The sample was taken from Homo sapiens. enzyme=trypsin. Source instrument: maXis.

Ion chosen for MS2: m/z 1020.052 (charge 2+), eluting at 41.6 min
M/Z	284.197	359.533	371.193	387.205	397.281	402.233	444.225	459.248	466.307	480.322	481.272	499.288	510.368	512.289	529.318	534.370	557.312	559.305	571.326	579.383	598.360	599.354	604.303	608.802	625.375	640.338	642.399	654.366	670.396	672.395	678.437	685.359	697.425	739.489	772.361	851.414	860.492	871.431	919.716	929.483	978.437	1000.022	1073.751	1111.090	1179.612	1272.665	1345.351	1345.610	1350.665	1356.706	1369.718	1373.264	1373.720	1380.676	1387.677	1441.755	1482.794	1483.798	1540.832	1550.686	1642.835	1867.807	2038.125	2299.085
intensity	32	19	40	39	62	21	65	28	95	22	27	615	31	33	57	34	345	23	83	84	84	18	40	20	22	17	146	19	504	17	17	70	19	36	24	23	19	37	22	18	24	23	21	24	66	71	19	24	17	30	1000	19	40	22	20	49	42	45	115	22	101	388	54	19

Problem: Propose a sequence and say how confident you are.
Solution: VALIC[+57.0215]LPPEWYVVPPGTK [99%]

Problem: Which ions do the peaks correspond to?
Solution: [(284.197, "b3"), (387.205, "internal LIC[+57.0215]"), (397.281, "b4"), (402.233, "y4"), (481.272, "y5-H2O"), (499.288, "y5"), (529.318, "a5"), (557.312, "b5"), (598.360, "y6"), (642.399, "a6"), (670.396, "b6"), (685.359, "y12++"), (697.425, "y7"), (860.492, "y8"), (1272.665, "y11"), (1369.718, "y12"), (1441.755, "b12"), (1482.794, "y13"), (1483.798, "y13 isotope"), (1540.832, "b13"), (1642.835, "y14")]

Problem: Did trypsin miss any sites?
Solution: Zero missed sites.

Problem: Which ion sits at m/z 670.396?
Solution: The annotation at m/z 670.396 is b6, which stands for the first 6 residues (VALICL), charge 1+.

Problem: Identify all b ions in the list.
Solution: b3, b4, b5, b6, b12 and b13.

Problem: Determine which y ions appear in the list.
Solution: y4, y5, y6, y7, y8, y11, y12, y13 and y14.